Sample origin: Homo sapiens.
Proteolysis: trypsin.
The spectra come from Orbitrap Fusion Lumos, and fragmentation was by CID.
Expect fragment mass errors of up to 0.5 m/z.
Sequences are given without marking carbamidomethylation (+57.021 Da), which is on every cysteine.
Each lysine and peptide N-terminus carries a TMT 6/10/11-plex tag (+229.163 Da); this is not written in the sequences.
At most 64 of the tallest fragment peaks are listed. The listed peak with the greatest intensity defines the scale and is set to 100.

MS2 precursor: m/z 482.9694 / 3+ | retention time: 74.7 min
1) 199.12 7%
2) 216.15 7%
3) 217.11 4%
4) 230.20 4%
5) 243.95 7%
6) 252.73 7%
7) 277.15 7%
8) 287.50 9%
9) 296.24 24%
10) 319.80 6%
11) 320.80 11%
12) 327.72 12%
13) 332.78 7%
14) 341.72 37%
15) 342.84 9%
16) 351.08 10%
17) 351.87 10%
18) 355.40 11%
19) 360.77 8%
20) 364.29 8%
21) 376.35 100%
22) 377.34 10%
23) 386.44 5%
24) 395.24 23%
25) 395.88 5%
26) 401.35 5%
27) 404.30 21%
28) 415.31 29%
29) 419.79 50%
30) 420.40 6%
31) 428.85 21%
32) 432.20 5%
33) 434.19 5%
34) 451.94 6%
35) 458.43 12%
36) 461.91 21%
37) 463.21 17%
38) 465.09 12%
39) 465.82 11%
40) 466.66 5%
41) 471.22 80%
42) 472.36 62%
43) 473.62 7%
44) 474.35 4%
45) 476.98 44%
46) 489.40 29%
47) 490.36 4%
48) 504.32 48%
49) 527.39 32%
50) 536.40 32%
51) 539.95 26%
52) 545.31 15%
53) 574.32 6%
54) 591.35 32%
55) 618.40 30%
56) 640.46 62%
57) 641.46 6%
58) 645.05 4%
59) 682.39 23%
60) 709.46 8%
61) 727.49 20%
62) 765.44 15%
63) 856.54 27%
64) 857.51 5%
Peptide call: ALLISESQK
ID confidence: 0.99
Formula: C59[13C]8H117N13[15N]2O19
Precursor mass error: +0.3 ppm
Cleavages seen: 6 of 8
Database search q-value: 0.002
Observed mass: 1445.886 Da
Peptide ends: one end was not made by the enzyme
Assigned peaks: 252.73 = y2^2+; 296.24 = y3^2+; 320.80 = b4^2+; 355.40 = b5-H2O^2+; 360.77 = y4^2+; 364.29 = b5^2+; 376.35 = y1; 377.34 = y1 M+1; 395.24 = y5-H2O^2+; 404.30 = y5^2+; 419.79 = b6-H2O^2+; 428.85 = b6^2+; 476.98 = p-H2O^3+; 504.32 = y2; 527.39 = b3; 536.40 = b8^2+; 591.35 = y3; 640.46 = b4; 641.46 = b4 M+1; 709.46 = b5-H2O; 727.49 = b5; 856.54 = b6; 857.51 = b6 M+1